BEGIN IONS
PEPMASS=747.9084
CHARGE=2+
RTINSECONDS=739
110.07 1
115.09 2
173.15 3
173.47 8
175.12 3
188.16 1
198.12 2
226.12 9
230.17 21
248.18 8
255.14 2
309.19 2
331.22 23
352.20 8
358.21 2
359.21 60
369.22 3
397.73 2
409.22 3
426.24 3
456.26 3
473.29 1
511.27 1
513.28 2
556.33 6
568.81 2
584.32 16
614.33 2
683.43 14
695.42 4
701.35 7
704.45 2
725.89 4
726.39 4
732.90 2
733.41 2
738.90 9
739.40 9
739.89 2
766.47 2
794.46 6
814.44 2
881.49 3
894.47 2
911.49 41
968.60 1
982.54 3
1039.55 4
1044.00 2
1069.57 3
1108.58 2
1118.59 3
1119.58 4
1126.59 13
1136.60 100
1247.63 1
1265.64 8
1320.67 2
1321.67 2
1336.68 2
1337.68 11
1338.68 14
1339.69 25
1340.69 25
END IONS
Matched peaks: 175.12 y1; 369.22 y3; 426.24 y4; 513.28 y5; 614.33 y6; 701.35 y7; 814.44 y8; 911.49 y9; 1039.55 y10; 1136.60 y11; 568.81 y11++; 359.21 b1; 456.26 b2; 584.32 b3; 794.46 b5; 881.49 b6; 982.54 b7; 1069.57 b8; 1126.59 b9; 255.14 y2-NH3; 352.20 y3-NH3; 409.22 y4-NH3; 894.47 y9-NH3; 511.27 y10-H2O++; 1118.59 y11-H2O; 1119.58 y11-NH3; 1108.58 b9-H2O; 331.22 a1; 556.33 a3; 766.47 a5; 738.90 p-H2O++; 198.12 int(PQ-CO); 226.12 int(PQ); 230.17 cleaved tag; 739.40 p-H2O++ iso1
Rank 1: (tmt)-EPQPISTSGPPR
Estimated probability: 99%
Other candidates: n/a
Modifications: a TMT 6/10/11-plex tag on the N-terminus; Molecular formula: C62[13C]4H108N17[15N]O21; Precursor mass error: -1.2 ppm; Matched intensity: 71%; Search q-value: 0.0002; Protein: Eukaryotic translation initiation factor 3 subunit A (TIF32, G0SHB1); Protein's organism: Chaetomium thermophilum; Neutral mass: 1493.802 Da; Residues whose order the peaks leave open: none

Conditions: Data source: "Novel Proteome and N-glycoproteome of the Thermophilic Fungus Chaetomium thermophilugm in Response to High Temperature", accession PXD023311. The analysed material came from Thermochaetoides thermophila. Sample conditions: strain: CGMCC 3.17990; material: mycelium; medium: CCM medium; time: 3 days growth; temperature: 30, 50 and 55 °C mixed in one TMT set; fraction: 14. Enzyme used for proteolysis: trypsin. The instrument in this experiment was Q Exactive Plus; ions were fragmented by HCD.